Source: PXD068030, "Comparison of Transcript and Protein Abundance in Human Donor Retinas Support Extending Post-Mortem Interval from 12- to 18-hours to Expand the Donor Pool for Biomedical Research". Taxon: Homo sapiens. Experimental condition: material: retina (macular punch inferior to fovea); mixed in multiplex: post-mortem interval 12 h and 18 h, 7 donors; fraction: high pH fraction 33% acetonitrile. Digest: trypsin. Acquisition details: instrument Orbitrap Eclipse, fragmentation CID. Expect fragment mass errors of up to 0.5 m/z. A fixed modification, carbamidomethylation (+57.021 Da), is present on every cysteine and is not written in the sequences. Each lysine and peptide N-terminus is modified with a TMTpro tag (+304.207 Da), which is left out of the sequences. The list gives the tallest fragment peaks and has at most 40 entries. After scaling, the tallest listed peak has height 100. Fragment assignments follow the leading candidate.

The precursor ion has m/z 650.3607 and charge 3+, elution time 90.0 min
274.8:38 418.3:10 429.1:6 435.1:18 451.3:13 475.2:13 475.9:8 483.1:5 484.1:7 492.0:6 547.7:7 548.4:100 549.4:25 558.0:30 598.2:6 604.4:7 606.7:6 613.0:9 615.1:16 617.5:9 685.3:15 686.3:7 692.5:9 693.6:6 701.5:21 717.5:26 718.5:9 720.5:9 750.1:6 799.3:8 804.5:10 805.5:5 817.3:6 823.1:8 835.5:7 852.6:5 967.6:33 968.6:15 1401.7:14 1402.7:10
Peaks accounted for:
548.4  y2
274.8  y2++
967.6  b5
558.0  b6++
717.5  b3
549.4  y2 isotope
701.5  b9++
615.1  b7++
968.6  b5 isotope
1401.7  b9
475.2  b5-H2O++
451.3  y1
804.5  b4
1402.7  b9 isotope
418.3  b1
692.5  b9-H2O++
720.5  y4
718.5  b3 isotope
604.4  b2
835.5  y5
492.0  y6++
750.1  b10++
805.5  b4 isotope
Peptide: LWISYFDGDPK (confident, 99%)
Theoretical neutral mass: 1948.0591 Da
Explained intensity: 76%
Backbone bonds with an ion: 9 of 10
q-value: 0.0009
Source protein: Alanine--tRNA ligase, mitochondrial (AARS2, Q5JTZ9)
Residues: 167-177
Protein's organism: Homo sapiens
Neutral mass: 1948.060 Da
Residues the ladder does not order: G8-D9